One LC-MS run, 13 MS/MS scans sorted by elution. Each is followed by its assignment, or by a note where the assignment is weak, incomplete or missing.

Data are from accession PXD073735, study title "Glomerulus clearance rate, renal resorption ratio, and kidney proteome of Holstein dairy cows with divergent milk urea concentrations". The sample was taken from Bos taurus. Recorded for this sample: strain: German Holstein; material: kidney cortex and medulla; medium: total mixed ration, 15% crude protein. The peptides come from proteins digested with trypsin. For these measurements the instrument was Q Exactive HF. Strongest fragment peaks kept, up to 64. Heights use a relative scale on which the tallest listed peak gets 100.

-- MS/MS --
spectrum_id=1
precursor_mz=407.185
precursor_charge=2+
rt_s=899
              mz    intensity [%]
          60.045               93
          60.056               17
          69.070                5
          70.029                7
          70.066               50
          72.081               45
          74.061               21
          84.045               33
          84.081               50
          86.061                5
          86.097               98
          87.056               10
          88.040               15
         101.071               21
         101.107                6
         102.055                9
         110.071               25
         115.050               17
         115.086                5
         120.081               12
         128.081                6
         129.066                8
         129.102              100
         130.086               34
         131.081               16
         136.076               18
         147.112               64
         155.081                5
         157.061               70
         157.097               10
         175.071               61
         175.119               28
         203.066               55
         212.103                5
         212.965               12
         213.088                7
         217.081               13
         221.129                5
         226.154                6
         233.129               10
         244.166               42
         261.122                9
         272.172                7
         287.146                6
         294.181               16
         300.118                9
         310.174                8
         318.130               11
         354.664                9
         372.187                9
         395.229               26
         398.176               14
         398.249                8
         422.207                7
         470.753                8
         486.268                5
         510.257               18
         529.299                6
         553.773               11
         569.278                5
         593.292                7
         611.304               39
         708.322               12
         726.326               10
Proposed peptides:
#1 SDTDTFK	near certain
PTMs: none
Bonds covered: 6 of 6
Measured neutral mass: 812.355 Da
Identified fragments: 147.112 is y1, 294.181 is y2, 395.229 is y3, 510.257 is y4, 611.304 is y5, 726.326 is y6, 203.066 is b2, 129.102 is y1-H2O, 130.086 is y1-NH3, 593.292 is y5-H2O, 708.322 is y6-H2O, 354.664 is y6-H2O 2+, 60.045 is a1, 175.071 is a2, 398.176 is parent-H2O 2+, 300.118 is internal TDT-H2O, 318.130 is internal TDT, 74.061 is imm. T, 84.081 is imm. K-NH3, 88.040 is imm. D, 101.107 is imm. K, 120.081 is imm. F

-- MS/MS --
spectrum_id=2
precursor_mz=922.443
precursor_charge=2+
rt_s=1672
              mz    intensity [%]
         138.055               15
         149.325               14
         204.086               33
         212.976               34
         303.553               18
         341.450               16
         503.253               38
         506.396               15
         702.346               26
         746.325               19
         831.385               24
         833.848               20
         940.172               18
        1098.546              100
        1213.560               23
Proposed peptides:
#1 VTAGSSQDPGLEQAGPSSR	very likely
PTMs: none
Bonds covered: 5 of 18
Measured neutral mass: 1842.871 Da
Identified fragments: 503.253 is y5, 702.346 is y7, 831.385 is y8, 1098.546 is y11, 1213.560 is y12, 746.325 is b8

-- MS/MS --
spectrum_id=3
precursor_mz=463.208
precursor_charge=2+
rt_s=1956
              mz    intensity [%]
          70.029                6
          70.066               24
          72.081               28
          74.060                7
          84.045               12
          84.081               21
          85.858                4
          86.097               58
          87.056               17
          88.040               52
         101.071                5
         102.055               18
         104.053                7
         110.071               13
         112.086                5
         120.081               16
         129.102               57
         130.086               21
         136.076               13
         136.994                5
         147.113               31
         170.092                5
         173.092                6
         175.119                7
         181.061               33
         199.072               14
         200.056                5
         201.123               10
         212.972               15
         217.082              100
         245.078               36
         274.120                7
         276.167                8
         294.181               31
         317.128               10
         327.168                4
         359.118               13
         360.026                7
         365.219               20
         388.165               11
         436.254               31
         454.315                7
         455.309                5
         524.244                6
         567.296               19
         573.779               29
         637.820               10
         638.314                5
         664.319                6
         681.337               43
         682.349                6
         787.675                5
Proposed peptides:
#1 DENMAAFK	near certain
PTMs: none
Bonds covered: 6 of 7
Measured neutral mass: 924.401 Da
Identified fragments: 147.113 is y1, 294.181 is y2, 365.219 is y3, 436.254 is y4, 567.296 is y5, 681.337 is y6, 245.078 is b2, 359.118 is b3, 129.102 is y1-H2O, 130.086 is y1-NH3, 664.319 is y6-NH3, 88.040 is a1, 217.082 is a2, 274.120 is internal MAA, 317.128 is internal NMA, 388.165 is internal NMAA, 84.045 is imm. E-H2O, 84.081 is imm. K-NH3, 87.056 is imm. N, 102.055 is imm. E, 104.053 is imm. M, 120.081 is imm. F

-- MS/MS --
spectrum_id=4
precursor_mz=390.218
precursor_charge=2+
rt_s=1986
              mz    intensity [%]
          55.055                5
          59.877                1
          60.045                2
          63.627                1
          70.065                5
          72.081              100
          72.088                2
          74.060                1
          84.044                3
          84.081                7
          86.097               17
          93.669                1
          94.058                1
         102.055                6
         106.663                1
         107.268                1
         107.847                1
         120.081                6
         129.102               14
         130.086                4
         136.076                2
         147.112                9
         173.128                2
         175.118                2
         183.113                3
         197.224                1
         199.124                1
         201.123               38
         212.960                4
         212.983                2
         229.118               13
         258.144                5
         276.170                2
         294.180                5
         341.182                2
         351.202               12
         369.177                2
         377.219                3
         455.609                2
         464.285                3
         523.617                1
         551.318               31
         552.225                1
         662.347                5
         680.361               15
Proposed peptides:
#1 VESLGFK	near certain
PTMs: none
Bonds covered: 6 of 6
Measured neutral mass: 778.421 Da
Identified fragments: 147.112 is y1, 294.180 is y2, 351.202 is y3, 464.285 is y4, 551.318 is y5, 680.361 is y6, 229.118 is b2, 129.102 is y1-H2O, 130.086 is y1-NH3, 276.170 is y2-H2O, 662.347 is y6-H2O, 201.123 is a2, 258.144 is internal SLG, 60.045 is imm. S, 72.081 is imm. V, 84.044 is imm. E-H2O, 84.081 is imm. K-NH3, 86.097 is imm. L/I, 102.055 is imm. E, 120.081 is imm. F

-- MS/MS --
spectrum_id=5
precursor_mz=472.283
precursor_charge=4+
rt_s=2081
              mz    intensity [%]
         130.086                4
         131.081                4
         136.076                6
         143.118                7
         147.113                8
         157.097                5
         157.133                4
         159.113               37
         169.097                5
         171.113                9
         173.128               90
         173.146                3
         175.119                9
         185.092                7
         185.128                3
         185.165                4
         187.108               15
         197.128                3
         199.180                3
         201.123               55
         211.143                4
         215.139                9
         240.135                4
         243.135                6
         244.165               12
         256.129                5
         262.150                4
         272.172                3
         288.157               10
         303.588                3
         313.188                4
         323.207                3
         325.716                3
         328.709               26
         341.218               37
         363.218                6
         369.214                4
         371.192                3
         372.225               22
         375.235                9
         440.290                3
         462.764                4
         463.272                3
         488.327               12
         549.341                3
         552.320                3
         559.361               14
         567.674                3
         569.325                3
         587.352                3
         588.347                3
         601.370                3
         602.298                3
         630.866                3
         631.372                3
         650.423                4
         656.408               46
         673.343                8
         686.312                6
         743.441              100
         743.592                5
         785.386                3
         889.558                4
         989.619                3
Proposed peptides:
#1 SVLEQKPSKPAAPLVPPK	very likely
PTMs: none
Bonds covered: 8 of 17
Measured neutral mass: 1885.103 Da
Identified fragments: 147.113 is y1, 244.165 is y2, 341.218 is y3, 171.113 is y3 2+, 440.290 is y4, 650.423 is y6, 325.716 is y6 2+, 889.558 is y9, 601.370 is y12 2+, 187.108 is b2, 130.086 is y1-NH3, 323.207 is y3-H2O, 656.408 is y13-H2O 2+, 169.097 is b2-H2O, 159.113 is a2, 240.135 is internal PAA, 313.188 is internal KPS, 371.192 is internal LEQ, 549.341 is internal PAAPLV
Likely also present: TVSPALISR, charge 2, m/z 472.28; its peaks: 175.119 is y1, 201.123 is b2, 262.150 is y2, 288.157 is b3, 375.235 is y3, 559.361 is y5, 743.441 is y7

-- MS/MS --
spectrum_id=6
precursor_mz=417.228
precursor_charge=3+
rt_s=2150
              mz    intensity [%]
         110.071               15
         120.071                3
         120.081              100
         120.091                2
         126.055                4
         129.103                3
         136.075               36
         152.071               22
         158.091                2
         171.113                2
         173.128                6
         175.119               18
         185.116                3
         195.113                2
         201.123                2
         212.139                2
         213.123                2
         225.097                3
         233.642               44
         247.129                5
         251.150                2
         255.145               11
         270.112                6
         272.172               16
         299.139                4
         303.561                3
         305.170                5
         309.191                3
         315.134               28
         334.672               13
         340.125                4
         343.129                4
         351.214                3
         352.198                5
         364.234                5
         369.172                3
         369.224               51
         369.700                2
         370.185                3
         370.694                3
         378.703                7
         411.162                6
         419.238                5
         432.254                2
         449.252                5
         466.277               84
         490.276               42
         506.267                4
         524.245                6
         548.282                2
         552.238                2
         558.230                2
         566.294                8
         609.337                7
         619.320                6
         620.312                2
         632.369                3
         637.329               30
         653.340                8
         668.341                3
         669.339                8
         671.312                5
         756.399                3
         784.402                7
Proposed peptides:
#1 LLHSDAFPPPR	near certain
PTMs: none
Bonds covered: 7 of 10
Measured neutral mass: 1248.662 Da
Identified fragments: 175.119 is y1, 272.172 is y2, 369.224 is y3, 185.116 is y3 2+, 466.277 is y4, 233.642 is y4 2+, 364.234 is b3, 566.294 is b5, 637.329 is b6, 784.402 is b7, 158.091 is y1-NH3, 255.145 is y2-NH3, 351.214 is y3-H2O, 352.198 is y3-NH3, 449.252 is y4-NH3, 548.282 is b5-H2O, 619.320 is b6-H2O, 609.337 is a6, 756.399 is a7, 195.113 is internal PP, 225.097 is internal HS, 251.150 is internal LH, 340.125 is internal HSD, 411.162 is internal HSDA, 110.071 is imm. H, 120.081 is imm. F

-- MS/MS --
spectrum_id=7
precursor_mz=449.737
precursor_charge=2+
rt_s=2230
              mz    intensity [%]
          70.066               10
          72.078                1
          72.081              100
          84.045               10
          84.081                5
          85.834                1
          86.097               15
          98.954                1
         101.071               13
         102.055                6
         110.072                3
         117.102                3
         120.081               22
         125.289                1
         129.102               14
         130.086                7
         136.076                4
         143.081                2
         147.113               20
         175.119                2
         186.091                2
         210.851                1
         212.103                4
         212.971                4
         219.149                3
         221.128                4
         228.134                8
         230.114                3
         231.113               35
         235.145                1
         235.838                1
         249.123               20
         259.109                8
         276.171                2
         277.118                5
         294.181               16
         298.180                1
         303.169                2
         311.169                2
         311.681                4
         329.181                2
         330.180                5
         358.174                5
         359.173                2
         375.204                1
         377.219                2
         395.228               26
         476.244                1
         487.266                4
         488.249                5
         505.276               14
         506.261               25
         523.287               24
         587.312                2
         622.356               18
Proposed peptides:
#1 EFVQTFK	near certain
PTMs: none
Bonds covered: 5 of 6
Measured neutral mass: 897.459 Da
Identified fragments: 147.113 is y1, 294.181 is y2, 395.228 is y3, 523.287 is y4, 622.356 is y5, 311.681 is y5 2+, 277.118 is b2, 129.102 is y1-H2O, 130.086 is y1-NH3, 276.171 is y2-H2O, 377.219 is y3-H2O, 505.276 is y4-H2O, 506.261 is y4-NH3, 303.169 is y5-NH3 2+, 259.109 is b2-H2O, 358.174 is b3-H2O, 102.055 is a1, 249.123 is a2, 212.103 is internal QT-H2O, 228.134 is internal VQ, 230.114 is internal QT, 311.169 is internal VQT-H2O, 329.181 is internal VQT, 375.204 is internal FVQ, 72.081 is imm. V, 84.045 is imm. E-H2O, 84.081 is imm. K-NH3, 101.071 is imm. Q, 120.081 is imm. F

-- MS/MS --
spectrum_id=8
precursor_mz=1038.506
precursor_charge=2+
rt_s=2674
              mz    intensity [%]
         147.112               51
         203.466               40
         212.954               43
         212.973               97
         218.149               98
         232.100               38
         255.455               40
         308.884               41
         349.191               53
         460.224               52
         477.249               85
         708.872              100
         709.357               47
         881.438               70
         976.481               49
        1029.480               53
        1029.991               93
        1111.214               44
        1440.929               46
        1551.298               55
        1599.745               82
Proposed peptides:
#1 DTVTQDNGIRPSSLDQMAK	very likely
PTMs: none
Bonds covered: 6 of 18
Measured neutral mass: 2074.997 Da
Identified fragments: 147.112 is y1, 218.149 is y2, 349.191 is y3, 477.249 is y4, 976.481 is y9, 708.872 is y13 2+, 1599.745 is b15, 460.224 is y4-NH3, 1029.480 is parent-H2O 2+, 1029.991 is parent-NH3 2+

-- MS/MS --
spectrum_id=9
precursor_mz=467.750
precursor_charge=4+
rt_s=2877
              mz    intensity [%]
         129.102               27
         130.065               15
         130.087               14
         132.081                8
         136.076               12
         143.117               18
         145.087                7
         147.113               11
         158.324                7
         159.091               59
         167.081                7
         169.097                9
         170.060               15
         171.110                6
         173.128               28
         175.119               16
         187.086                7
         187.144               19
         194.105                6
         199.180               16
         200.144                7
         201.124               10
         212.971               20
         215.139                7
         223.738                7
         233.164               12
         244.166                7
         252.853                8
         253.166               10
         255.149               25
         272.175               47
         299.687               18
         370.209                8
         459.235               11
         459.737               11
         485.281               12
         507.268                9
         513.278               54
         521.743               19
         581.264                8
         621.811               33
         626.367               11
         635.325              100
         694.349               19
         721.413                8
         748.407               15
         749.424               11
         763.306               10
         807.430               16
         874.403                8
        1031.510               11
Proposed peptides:
#1 LRNEIPNSHILDQYR	near certain
PTMs: none
Bonds covered: 7 of 14
Measured neutral mass: 1866.971 Da
Identified fragments: 175.119 is y1, 581.264 is y4, 694.349 is y5, 807.430 is y6, 1031.510 is y8, 621.811 is y10 2+, 513.278 is b4, 626.367 is b5, 507.268 is y8-H2O 2+, 253.166 is b2-NH3, 485.281 is a4, 136.076 is imm. Y

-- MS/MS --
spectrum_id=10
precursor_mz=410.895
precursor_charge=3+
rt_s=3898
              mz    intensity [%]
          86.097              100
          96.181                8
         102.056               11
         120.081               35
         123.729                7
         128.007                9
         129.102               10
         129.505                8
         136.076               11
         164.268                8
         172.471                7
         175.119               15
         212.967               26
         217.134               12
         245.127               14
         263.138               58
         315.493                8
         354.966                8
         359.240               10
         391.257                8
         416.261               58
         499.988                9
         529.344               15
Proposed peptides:
#1 TDITEAALGALR	very likely
PTMs: none
Bonds covered: 4 of 11
Measured neutral mass: 1229.663 Da
Identified fragments: 175.119 is y1, 359.240 is y3, 416.261 is y4, 529.344 is y5, 86.097 is imm. L/I, 102.056 is imm. E

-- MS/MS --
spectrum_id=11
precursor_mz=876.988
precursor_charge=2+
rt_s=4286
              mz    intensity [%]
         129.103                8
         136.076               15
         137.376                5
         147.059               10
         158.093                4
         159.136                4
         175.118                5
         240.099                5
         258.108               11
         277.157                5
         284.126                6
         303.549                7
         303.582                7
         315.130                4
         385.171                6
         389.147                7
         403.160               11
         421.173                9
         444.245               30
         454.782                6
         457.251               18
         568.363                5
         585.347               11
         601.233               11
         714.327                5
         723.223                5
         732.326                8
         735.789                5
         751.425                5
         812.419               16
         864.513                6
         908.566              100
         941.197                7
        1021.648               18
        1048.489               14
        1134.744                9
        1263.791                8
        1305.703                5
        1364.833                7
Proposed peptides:
#1 DVC[+71.0371]TELLPLIKPQGR	near certain
PTMs: propionamide on C3
Bonds covered: 8 of 14
Measured neutral mass: 1751.961 Da
Identified fragments: 175.118 is y1, 457.251 is y4, 585.347 is y5, 908.566 is y8, 454.782 is y8 2+, 1021.648 is y9, 1134.744 is y10, 1263.791 is y11, 1364.833 is y12, 389.147 is b3, 732.326 is b6, 158.093 is y1-NH3, 601.233 is b5-H2O, 714.327 is b6-H2O

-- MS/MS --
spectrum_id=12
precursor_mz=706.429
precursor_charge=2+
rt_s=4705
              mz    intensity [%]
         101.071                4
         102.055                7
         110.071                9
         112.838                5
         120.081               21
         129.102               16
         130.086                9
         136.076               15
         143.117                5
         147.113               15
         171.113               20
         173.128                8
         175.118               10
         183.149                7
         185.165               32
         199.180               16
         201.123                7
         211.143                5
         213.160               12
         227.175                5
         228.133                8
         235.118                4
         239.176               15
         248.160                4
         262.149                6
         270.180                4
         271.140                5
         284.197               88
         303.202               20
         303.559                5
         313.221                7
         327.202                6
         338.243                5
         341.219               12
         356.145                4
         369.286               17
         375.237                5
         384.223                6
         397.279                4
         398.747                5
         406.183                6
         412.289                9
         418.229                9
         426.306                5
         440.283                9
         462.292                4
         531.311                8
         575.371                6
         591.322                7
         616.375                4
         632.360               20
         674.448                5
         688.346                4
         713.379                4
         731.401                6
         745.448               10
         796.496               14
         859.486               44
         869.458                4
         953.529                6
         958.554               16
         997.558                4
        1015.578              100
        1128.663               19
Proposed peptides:
#1 LGLIGVNLTLDGVK	near certain
PTMs: none
Bonds covered: 11 of 13
Measured neutral mass: 1410.843 Da
Identified fragments: 147.113 is y1, 303.202 is y3, 418.229 is y4, 531.311 is y5, 632.360 is y6, 745.448 is y7, 859.486 is y8, 958.554 is y9, 1015.578 is y10, 1128.663 is y11, 171.113 is b2, 284.197 is b3, 397.279 is b4, 129.102 is y1-H2O, 130.086 is y1-NH3, 997.558 is y10-H2O, 143.117 is a2, 369.286 is a4, 199.180 is internal LI-CO, 227.175 is internal LI, 228.133 is internal NL, 270.180 is internal IGV, 271.140 is internal GVN, 327.202 is internal VNL, 341.219 is internal GLIG, 384.223 is internal IGVN

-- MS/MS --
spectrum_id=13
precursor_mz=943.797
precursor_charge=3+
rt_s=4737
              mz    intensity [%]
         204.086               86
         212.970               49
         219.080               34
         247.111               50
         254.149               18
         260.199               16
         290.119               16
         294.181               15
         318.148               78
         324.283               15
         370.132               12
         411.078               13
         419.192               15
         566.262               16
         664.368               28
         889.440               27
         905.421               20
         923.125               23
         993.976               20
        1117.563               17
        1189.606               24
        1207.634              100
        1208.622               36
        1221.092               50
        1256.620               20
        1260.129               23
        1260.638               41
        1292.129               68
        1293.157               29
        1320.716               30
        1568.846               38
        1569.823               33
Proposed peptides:
#1 VM[+15.9949]AAGGLQVLGHMHQEVYQIM[+15.9949]DEIK	toss-up
#2 VM[+15.9949]AAGGLQVLGHM[+15.9949]HQEVYQIMDEIK	long shot
The site of the modification is ambiguous.
Measured neutral mass: 2828.369 Da
Identified fragments, taking the likeliest candidate: 260.199 is y2, 993.976 is y16 2+, 1256.620 is y22 2+, 1292.129 is y23 2+, 247.111 is b2, 318.148 is b3, 254.149 is b3-CH4SO, 290.119 is internal M[+15.9949]AA